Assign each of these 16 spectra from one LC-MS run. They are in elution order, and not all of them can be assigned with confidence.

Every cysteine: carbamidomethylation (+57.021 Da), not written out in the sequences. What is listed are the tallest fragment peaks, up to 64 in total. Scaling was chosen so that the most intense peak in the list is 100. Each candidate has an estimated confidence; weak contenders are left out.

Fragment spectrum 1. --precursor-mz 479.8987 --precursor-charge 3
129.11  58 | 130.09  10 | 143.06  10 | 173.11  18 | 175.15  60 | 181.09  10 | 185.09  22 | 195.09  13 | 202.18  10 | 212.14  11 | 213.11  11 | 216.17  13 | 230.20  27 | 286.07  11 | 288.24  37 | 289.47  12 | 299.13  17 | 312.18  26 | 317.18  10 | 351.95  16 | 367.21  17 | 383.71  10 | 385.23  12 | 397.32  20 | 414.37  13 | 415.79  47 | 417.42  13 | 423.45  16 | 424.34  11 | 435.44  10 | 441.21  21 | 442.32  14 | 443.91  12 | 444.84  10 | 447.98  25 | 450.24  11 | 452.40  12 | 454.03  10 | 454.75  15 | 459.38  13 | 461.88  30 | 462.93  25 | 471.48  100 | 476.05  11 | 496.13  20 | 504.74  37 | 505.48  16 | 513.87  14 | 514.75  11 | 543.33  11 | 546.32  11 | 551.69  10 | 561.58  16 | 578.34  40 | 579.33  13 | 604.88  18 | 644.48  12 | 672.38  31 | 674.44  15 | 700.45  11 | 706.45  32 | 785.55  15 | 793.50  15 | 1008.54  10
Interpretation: DNSINTSKHEHR
Match confidence: 99%
Precursor mass error: -1.0 ppm
Intensity explained: 33%
Annotated peaks:
| m/z | ion |
|---|---|
| 175.15 | y1 |
| 202.18 | a2 |
| 212.14 | b2-H2O |
| 230.20 | b2 |
| 299.13 | b3-H2O or y7³⁺ |
| 312.18 | y2 |
| 317.18 | b3 |
| 397.32 | y6²⁺ |
| 441.21 | y3 |
| 447.98 | y7²⁺ |
| 504.74 | y8²⁺ |
| 561.58 | y9²⁺ |
| 578.34 | y4 |
| 579.33 | y4 13C |
| 604.88 | y10²⁺ |
| 706.45 | y5 |
| 793.50 | y6 |
| 1008.54 | y8 |

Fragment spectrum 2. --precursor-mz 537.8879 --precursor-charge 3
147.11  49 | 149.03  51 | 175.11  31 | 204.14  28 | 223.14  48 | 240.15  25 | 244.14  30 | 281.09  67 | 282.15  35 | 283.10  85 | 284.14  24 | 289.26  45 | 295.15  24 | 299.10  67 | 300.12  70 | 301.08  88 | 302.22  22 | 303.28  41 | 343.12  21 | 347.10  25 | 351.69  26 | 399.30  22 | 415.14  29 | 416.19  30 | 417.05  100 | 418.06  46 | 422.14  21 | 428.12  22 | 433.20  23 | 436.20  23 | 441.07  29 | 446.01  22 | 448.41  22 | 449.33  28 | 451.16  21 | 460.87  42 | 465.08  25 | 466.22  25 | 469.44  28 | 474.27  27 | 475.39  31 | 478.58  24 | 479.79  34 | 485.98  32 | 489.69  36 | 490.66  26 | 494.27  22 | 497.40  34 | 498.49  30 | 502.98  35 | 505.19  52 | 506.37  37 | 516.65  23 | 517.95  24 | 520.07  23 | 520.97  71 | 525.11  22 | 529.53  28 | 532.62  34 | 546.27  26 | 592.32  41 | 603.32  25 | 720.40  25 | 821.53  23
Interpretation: SSM[+15.9949]NSHMTQSTDNR
Match confidence: 50%
Also possible: SSMNSHM[+15.9949]TQSTDNR - 45%
Too few site-determining ions to place the modification firmly.
Annotated peaks under the best match:
| m/z | ion |
|---|---|
| 147.11 | a2 |
| 175.11 | y1 or b2 |
| 289.26 | y2 |
| 436.20 | b4 |
| 505.19 | y4 |
| 592.32 | y5 |
| 720.40 | y6 |
| 821.53 | y7 |

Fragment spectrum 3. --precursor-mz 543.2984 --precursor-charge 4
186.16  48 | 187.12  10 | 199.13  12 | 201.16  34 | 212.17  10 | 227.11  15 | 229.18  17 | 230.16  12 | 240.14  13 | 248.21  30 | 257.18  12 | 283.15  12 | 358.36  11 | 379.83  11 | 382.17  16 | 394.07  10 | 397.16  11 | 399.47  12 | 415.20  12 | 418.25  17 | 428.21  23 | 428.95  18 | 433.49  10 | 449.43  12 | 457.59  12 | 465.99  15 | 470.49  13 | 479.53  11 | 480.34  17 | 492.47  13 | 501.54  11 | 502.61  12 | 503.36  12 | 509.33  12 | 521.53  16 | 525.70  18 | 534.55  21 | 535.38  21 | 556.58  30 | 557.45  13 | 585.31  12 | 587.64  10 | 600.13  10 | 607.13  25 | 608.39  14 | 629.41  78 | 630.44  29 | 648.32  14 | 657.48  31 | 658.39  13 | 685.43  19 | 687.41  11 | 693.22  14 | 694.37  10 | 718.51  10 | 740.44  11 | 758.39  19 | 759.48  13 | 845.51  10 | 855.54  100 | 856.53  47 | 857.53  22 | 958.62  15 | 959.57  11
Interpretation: VEKKTEAATTAGKPEPNAVTK
Match confidence: 99%
Precursor mass error: +0.2 ppm
Intensity explained: 46%
Annotated peaks:
| m/z | ion |
|---|---|
| 201.16 | a2 |
| 229.18 | b2 |
| 248.21 | y2 |
| 358.36 | b6²⁺ |
| 418.25 | y4 |
| 492.47 | y9²⁺ |
| 556.58 | y11²⁺ |
| 585.31 | b12-H2O²⁺ or b17³⁺ |
| 607.13 | y12²⁺ |
| 629.41 | y6 |
| 630.44 | y6 13C |
| 657.48 | y13²⁺ |
| 687.41 | a6 |
| 740.44 | y7-H2O |
| 758.39 | y7 |
| 855.54 | y8 |
| 856.53 | y8 13C |
| 958.62 | b9 |
| 959.57 | b9 13C |

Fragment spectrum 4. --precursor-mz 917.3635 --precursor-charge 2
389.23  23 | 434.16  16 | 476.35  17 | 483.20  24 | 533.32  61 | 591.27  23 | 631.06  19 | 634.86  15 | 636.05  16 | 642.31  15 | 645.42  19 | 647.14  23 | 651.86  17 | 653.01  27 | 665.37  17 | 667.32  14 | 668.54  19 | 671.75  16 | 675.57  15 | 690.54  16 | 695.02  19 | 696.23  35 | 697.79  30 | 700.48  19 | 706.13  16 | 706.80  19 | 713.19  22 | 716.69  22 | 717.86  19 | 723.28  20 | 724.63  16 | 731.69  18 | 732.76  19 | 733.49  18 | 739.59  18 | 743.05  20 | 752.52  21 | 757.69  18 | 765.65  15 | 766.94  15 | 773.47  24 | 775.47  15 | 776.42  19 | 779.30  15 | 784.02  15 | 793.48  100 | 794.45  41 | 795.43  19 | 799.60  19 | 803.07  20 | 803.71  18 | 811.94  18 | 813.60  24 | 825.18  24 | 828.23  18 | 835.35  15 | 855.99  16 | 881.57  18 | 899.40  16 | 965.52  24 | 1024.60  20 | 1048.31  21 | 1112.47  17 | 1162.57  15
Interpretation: MGGGGTM[+15.9949]NM[+15.9949]GDPYGSGGQK
Match confidence: 45%
Also possible: M[+15.9949]GGGGTMNM[+15.9949]GDPYGSGGQK - 40%
Too few site-determining ions to place the modification firmly.
Annotated peaks under the best match:
| m/z | ion |
|---|---|
| 389.23 | y4 |
| 476.35 | y5 |
| 533.32 | y6 |
| 696.23 | y7 |
| 776.42 | y8-NH3 |
| 793.48 | y8 |
| 794.45 | y8 13C |
| 965.52 | y10 |
| 1112.47 | y11 |

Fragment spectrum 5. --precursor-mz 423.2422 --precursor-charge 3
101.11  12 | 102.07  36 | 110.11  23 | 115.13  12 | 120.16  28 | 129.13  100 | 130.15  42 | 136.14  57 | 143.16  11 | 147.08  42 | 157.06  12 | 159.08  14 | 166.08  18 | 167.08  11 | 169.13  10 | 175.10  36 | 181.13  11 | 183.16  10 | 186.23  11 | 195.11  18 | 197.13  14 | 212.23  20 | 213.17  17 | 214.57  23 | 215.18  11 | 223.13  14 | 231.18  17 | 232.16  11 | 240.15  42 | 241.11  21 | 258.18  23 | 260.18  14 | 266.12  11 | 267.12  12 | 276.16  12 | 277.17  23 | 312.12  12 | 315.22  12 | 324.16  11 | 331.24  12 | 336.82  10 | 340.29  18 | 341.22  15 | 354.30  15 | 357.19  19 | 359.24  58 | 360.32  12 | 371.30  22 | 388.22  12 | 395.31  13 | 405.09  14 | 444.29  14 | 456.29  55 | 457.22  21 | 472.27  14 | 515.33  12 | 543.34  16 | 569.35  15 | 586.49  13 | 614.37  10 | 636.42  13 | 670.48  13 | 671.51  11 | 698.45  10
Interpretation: RTTPPTAATPVR
Match confidence: 99%
Precursor mass error: +0.3 ppm
Intensity explained: 36%
Annotated peaks:
| m/z | ion |
|---|---|
| 129.13 | a1 |
| 175.10 | y1 |
| 240.15 | b2-H2O |
| 258.18 | b2 |
| 277.17 | b5²⁺ |
| 331.24 | a3 |
| 359.24 | b3 |
| 360.32 | b3 13C |
| 371.30 | y3 |
| 456.29 | b4 |
| 457.22 | b4 13C |
| 472.27 | y4 |
| 543.34 | y5 |
| 614.37 | y6 |
| 636.42 | b6-H2O |

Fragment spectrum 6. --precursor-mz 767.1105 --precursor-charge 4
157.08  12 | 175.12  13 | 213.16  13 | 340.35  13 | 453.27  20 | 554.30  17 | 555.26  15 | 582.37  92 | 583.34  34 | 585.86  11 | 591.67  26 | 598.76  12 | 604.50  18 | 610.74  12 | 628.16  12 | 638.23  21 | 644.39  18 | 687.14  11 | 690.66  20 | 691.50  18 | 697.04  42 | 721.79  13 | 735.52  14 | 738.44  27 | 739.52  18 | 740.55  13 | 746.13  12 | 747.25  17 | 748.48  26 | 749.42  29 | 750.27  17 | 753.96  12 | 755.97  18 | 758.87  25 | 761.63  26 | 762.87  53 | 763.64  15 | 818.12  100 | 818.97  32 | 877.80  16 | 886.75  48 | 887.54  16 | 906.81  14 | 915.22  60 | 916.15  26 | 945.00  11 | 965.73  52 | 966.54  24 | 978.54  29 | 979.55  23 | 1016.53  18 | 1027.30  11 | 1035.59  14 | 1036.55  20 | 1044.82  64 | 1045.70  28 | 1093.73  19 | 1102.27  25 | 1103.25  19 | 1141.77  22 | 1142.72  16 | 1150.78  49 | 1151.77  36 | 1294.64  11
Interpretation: RPGAAEPSPDGTTGHTYNQYTQRYNQR
Match confidence: 99%
Precursor mass error: -0.2 ppm
Intensity explained: 54%
Annotated peaks:
| m/z | ion |
|---|---|
| 157.08 | y1-H2O |
| 175.12 | y1 |
| 340.35 | b7²⁺ |
| 453.27 | b5 |
| 582.37 | b6 |
| 583.34 | b6 13C |
| 591.67 | y13³⁺ |
| 697.04 | y17³⁺ |
| 738.44 | a8 |
| 748.48 | b8-H2O |
| 749.42 | b8-NH3 |
| 750.27 | b8-NH3 13C |
| 762.87 | precursor-H2O⁴⁺ |
| 818.12 | y12²⁺ |
| 886.75 | y13²⁺ |
| 915.22 | y14²⁺ |
| 965.73 | y15²⁺ or y7 |
| 978.54 | b10 |
| 1035.59 | b11 |
| 1044.82 | y17²⁺ |
| 1102.27 | y18²⁺ |
| 1150.78 | y19²⁺ |
| 1294.64 | b14 |

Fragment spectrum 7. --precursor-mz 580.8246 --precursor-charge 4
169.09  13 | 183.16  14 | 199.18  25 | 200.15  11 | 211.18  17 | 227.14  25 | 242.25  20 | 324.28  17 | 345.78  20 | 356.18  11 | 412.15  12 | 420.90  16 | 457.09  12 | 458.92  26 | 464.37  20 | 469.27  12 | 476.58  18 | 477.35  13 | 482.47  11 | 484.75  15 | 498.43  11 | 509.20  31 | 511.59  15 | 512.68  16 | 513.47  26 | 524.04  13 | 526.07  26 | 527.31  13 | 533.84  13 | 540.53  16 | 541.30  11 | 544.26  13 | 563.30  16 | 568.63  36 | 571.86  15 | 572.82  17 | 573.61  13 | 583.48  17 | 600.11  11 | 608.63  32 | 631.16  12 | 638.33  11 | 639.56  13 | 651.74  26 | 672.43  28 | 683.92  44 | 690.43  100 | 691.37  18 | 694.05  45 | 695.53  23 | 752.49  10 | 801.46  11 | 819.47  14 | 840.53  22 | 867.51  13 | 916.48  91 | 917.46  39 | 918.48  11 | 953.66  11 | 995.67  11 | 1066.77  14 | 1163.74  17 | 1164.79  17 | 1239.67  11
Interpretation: LKPAKDKDGKPLLPEPEETSK
Match confidence: 90%
Precursor mass error: +0.3 ppm
Intensity explained: 36%
Annotated peaks:
| m/z | ion |
|---|---|
| 242.25 | b2 |
| 345.78 | y6²⁺ |
| 458.92 | y8²⁺ |
| 464.37 | y4 |
| 571.86 | y10²⁺ |
| 672.43 | y6-H2O |
| 690.43 | y6 |
| 691.37 | y6 13C |
| 694.05 | y19³⁺ or b13-H2O²⁺ |
| 801.46 | y7-H2O |
| 819.47 | y7 |
| 916.48 | y8 |
| 917.46 | y8 13C |
| 953.66 | b9 |
| 1239.67 | y11 |

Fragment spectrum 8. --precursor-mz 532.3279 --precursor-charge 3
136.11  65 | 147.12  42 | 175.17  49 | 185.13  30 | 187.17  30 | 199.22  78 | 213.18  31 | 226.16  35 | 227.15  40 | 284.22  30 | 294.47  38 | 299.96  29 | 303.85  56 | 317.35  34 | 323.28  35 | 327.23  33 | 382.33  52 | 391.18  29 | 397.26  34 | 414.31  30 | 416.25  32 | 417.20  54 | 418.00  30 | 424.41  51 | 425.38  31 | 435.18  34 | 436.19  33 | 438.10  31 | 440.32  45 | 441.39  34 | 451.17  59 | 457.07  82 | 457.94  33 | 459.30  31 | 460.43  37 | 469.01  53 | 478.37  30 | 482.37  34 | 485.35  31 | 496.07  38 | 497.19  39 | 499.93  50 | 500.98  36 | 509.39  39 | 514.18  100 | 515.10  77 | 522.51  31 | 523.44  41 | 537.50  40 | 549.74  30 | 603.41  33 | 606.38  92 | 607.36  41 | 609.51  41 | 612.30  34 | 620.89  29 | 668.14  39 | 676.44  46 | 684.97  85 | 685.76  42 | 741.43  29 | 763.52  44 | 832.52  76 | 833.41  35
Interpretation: LLPPTKIPEPPKHK
Match confidence: 99%
Precursor mass error: +0.8 ppm
Intensity explained: 26%
Annotated peaks:
| m/z | ion |
|---|---|
| 147.12 | y1 |
| 199.22 | a2 |
| 227.15 | b2 |
| 284.22 | y2 |
| 382.33 | b7²⁺ |
| 509.39 | y4 |
| 537.50 | y9²⁺ |
| 606.38 | y5 |
| 607.36 | y5 13C |
| 684.97 | y12²⁺ |
| 741.43 | y13²⁺ |
| 763.52 | b7 |
| 832.52 | y7 |
| 833.41 | y7 13C |

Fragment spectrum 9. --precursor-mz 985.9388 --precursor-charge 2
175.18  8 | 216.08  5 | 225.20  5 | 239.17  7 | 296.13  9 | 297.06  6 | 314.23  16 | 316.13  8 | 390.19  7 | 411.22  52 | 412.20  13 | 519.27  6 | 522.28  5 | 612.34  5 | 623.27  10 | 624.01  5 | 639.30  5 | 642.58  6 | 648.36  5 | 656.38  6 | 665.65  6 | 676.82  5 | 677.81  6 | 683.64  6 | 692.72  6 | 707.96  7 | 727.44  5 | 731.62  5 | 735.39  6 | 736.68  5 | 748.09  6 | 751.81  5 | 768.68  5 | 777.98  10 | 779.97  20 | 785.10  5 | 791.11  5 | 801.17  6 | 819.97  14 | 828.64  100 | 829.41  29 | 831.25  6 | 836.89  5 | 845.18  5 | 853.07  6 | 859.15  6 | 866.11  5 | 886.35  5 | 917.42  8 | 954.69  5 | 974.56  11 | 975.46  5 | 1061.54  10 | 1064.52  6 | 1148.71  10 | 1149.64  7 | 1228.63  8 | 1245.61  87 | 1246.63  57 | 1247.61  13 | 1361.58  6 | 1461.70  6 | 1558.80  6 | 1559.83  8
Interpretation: WEPPTDPSSGPATEESQR
Match confidence: 99%
Precursor mass error: -1.2 ppm
Intensity explained: 51%
Annotated peaks:
| m/z | ion |
|---|---|
| 175.18 | y1 |
| 316.13 | b2 |
| 390.19 | y3 |
| 519.27 | y4 |
| 623.27 | y12²⁺ |
| 648.36 | y5 |
| 779.97 | y15²⁺ |
| 828.64 | y16²⁺ |
| 917.42 | y8 |
| 974.56 | y9 |
| 975.46 | y9 13C |
| 1061.54 | y10 |
| 1148.71 | y11 |
| 1149.64 | y11 13C |
| 1228.63 | y12-NH3 |
| 1245.61 | y12 |
| 1246.63 | y12 13C |
| 1461.70 | y14 |
| 1558.80 | y15 |

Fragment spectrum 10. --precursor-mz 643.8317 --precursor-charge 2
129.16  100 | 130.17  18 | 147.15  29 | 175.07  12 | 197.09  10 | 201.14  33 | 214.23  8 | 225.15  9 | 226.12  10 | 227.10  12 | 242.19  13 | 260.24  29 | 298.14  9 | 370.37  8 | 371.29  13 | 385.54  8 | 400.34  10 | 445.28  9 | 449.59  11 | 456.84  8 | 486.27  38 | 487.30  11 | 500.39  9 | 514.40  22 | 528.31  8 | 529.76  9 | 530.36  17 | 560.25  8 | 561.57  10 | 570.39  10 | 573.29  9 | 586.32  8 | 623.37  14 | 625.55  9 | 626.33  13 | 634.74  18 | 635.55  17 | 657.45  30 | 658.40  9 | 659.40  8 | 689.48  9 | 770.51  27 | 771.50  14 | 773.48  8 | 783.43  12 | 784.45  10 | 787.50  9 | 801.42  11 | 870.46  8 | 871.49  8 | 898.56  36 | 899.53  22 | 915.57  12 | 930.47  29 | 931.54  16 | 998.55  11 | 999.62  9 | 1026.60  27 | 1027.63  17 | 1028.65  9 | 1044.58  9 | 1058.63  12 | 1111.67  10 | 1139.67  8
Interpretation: DLKFCHPELK
Match confidence: 99%
Precursor mass error: -0.0 ppm
Intensity explained: 45%
Annotated peaks:
| m/z | ion |
|---|---|
| 129.16 | y1-H2O |
| 147.15 | y1 |
| 201.14 | a2 |
| 242.19 | y2-H2O |
| 260.24 | y2 |
| 371.29 | y3-H2O |
| 486.27 | y4 or b4-H2O |
| 586.32 | y9²⁺ |
| 623.37 | y5 |
| 634.74 | precursor-H2O²⁺ |
| 783.43 | y6 |
| 801.42 | b6 |
| 870.46 | a7 |
| 898.56 | b7 |
| 899.53 | b7 13C |
| 930.47 | y7 |
| 931.54 | y7 13C |
| 1058.63 | y8 |

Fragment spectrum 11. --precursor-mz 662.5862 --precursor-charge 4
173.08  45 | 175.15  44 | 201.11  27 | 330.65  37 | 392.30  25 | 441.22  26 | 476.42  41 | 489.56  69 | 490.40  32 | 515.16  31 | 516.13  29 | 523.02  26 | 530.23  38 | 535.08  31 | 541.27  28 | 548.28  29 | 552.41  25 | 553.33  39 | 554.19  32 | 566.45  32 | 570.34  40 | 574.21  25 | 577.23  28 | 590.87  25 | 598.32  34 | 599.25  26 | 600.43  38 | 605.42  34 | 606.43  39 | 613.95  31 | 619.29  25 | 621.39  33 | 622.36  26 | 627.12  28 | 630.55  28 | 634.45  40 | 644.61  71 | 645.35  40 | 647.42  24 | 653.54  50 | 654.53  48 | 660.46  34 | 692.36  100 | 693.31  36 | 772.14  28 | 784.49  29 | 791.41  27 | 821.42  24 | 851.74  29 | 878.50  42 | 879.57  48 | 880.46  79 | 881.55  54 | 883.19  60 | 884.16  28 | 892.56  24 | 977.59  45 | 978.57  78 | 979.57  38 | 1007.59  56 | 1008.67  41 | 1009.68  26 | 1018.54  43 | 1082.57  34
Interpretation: AFHTLLAEPGRPHDVQSVSETAER
Match confidence: 99%
Precursor mass error: +0.3 ppm
Intensity explained: 27%
Annotated peaks:
| m/z | ion |
|---|---|
| 175.15 | y1 |
| 201.11 | b2-H2O |
| 476.42 | y4 |
| 548.28 | b15³⁺ |
| 552.41 | b5-H2O |
| 570.34 | b5 |
| 590.87 | b16³⁺ |
| 605.42 | y5 |
| 692.36 | y6 |
| 693.31 | y6 13C |
| 772.14 | b14²⁺ |
| 791.41 | y7 |
| 821.42 | b15²⁺ |
| 878.50 | y8 |
| 883.19 | y16²⁺ |
| 978.57 | b18²⁺ |

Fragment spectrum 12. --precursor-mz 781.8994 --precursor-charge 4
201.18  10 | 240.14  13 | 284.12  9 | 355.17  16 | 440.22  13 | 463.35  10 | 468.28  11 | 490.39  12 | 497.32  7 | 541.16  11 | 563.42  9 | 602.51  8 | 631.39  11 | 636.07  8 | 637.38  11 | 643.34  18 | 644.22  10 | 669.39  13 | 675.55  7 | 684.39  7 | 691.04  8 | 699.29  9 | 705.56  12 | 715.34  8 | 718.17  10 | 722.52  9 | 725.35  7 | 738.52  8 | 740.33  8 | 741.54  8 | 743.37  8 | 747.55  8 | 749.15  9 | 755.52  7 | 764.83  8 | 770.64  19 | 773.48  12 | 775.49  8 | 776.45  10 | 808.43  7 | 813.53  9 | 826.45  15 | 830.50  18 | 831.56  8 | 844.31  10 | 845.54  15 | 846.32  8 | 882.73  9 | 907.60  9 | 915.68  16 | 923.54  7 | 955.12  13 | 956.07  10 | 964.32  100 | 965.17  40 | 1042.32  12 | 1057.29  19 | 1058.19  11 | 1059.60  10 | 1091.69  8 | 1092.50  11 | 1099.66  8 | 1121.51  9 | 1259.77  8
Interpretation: EQDLEGATVVGVPGEEQKAQTQGPSVGKGTK
Match confidence: 90%
Precursor mass error: +0.0 ppm
Intensity explained: 45%
Annotated peaks:
| m/z | ion |
|---|---|
| 240.14 | b2-H2O |
| 355.17 | b3-H2O |
| 468.28 | b4-H2O |
| 490.39 | y5 |
| 643.34 | y19³⁺ |
| 715.34 | a7 |
| 725.35 | b7-H2O |
| 741.54 | b15²⁺ |
| 743.37 | b7 |
| 773.48 | y8 |
| 813.53 | y9-NH3 or y16-H2O²⁺ |
| 826.45 | b8-H2O |
| 830.50 | y9 |
| 831.56 | y9 13C |
| 844.31 | b8 |
| 915.68 | y18²⁺ |
| 955.12 | y19-H2O²⁺ |
| 964.32 | y19²⁺ |
| 1042.32 | y21²⁺ or b10 |
| 1059.60 | y11 |
| 1091.69 | y22²⁺ |
| 1099.66 | b11 |
| 1259.77 | b25-H2O²⁺ |

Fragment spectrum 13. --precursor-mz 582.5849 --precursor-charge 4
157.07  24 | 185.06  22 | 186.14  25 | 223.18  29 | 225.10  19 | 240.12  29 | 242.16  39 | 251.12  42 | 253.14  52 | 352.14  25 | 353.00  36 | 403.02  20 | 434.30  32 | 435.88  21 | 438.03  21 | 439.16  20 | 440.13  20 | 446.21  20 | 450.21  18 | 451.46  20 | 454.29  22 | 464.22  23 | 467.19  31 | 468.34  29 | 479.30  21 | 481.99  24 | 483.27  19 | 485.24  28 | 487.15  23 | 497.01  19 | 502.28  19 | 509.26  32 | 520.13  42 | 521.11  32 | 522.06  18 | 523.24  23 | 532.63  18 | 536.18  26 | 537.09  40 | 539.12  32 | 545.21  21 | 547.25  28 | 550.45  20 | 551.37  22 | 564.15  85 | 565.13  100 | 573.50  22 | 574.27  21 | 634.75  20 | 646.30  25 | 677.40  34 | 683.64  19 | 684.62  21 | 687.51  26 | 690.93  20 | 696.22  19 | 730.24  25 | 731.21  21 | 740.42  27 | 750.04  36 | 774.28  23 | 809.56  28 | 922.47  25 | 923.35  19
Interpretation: GKLALQEKPSTGTLEKLVSEAK
Match confidence: 90%
Precursor mass error: -0.1 ppm
Intensity explained: 14%
Annotated peaks:
| m/z | ion |
|---|---|
| 186.14 | b2 |
| 242.16 | b5²⁺ |
| 352.14 | b4-H2O |
| 434.30 | y4 |
| 483.27 | b5 or b9²⁺ |
| 646.30 | y6 |
| 677.40 | y19³⁺ |
| 740.42 | b7 |
| 774.28 | y7 |

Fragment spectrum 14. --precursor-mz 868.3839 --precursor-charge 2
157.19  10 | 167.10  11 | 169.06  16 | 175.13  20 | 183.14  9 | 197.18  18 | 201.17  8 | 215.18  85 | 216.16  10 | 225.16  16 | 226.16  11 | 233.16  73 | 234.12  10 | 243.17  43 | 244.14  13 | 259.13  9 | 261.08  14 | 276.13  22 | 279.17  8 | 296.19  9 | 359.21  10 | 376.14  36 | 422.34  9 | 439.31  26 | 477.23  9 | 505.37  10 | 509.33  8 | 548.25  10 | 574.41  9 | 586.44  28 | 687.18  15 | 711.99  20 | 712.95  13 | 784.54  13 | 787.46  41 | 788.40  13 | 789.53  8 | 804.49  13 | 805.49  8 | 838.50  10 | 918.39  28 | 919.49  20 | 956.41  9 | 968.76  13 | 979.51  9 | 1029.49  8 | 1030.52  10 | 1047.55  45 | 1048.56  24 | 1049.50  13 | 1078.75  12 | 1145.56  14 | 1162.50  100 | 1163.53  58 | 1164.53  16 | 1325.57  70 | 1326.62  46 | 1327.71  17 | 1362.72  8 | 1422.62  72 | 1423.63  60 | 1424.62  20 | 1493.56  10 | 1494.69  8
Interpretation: SQCTPLFMNAYTM[+15.9949]R
Match confidence: 65%
Also possible: SQCTPLFM[+15.9949]NAYTMR - 20%
Too few site-determining ions to place the modification firmly.
Annotated peaks under the best match:
| m/z | ion |
|---|---|
| 157.19 | y1-H2O |
| 175.13 | y1 |
| 359.21 | b3-NH3 |
| 376.14 | b3 |
| 477.23 | b4 |
| 574.41 | b5 |
| 586.44 | y4 |
| 687.18 | b6 |
| 1145.56 | y9-NH3 |
| 1162.50 | y9 |
| 1163.53 | y9 13C |

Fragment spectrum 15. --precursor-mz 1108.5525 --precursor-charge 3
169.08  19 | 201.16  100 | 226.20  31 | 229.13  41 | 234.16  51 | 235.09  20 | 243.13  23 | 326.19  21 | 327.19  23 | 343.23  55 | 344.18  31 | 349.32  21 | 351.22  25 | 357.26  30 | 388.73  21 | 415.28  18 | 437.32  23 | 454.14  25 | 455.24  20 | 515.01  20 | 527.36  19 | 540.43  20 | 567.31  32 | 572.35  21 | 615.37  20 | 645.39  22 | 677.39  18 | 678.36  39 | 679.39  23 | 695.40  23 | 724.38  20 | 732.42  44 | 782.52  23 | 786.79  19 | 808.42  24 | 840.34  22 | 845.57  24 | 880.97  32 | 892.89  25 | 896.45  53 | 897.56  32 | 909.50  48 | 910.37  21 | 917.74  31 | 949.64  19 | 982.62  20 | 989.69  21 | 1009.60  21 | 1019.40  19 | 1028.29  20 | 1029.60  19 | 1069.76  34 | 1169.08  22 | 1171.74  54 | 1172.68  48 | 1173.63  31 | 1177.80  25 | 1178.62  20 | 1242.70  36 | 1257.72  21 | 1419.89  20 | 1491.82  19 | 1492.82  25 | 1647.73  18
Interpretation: AFPSHLENPLASVQPGLM[+15.9949]SCPQTLSNTSPVK
Match confidence: 90%
Precursor mass error: +0.9 ppm
Intensity explained: 31%
Annotated peaks:
| m/z | ion |
|---|---|
| 201.16 | b2-H2O |
| 326.19 | y3-NH3 |
| 327.19 | b6²⁺ |
| 343.23 | y3 |
| 540.43 | b5 |
| 645.39 | y6 |
| 732.42 | y7 |
| 782.52 | b7 |
| 840.34 | y15²⁺ |
| 845.57 | y8 |
| 896.45 | b8 |
| 897.56 | b8 13C |
| 1171.74 | y11 |
| 1172.68 | y11 13C |
| 1491.82 | b14 |

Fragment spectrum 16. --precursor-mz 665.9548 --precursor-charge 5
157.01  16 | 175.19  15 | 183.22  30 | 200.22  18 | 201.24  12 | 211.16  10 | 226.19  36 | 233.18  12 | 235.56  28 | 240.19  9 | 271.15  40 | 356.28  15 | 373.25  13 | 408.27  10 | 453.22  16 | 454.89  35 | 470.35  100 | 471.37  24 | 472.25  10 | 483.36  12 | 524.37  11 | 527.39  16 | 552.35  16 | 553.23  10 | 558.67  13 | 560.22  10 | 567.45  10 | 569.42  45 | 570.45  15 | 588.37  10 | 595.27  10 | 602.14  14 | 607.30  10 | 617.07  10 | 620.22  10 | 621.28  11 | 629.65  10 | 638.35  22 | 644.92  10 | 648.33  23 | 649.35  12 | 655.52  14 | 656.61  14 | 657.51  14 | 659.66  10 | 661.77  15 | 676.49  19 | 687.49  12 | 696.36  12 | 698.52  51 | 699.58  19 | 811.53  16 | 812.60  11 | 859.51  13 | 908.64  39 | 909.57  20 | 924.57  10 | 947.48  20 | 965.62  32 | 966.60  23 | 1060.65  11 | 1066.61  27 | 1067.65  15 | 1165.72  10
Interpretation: GVNIGGAGSYIYEKPQTEAPQVTGPIEVPVVR
Match confidence: 90%
Precursor mass error: +0.7 ppm
Intensity explained: 51%
Annotated peaks:
| m/z | ion |
|---|---|
| 175.19 | y1 |
| 271.15 | b3 |
| 356.28 | y3-NH3 or a4 |
| 373.25 | y3 |
| 454.89 | y8²⁺ |
| 470.35 | y4 |
| 471.37 | y4 13C |
| 483.36 | y9²⁺ |
| 552.35 | b7-NH3 or y5-NH3 |
| 569.42 | y5 |
| 570.45 | y5 13C |
| 698.52 | y6 |
| 699.58 | y6 13C |
| 811.53 | y7 |
| 812.60 | y7 13C |
| 859.51 | b17-H2O²⁺ or b10-NH3 |
| 908.64 | y8 |
| 909.57 | y8 13C |
| 965.62 | y9 |
| 966.60 | y9 13C |
| 1066.61 | y10 |
| 1067.65 | y10 13C |
| 1165.72 | y11 |

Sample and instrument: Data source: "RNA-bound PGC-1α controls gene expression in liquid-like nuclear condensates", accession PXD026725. Taxonomy: Mus musculus. Proteolysis was carried out with trypsin. MS2 resolution: low (0.5 m/z tolerance).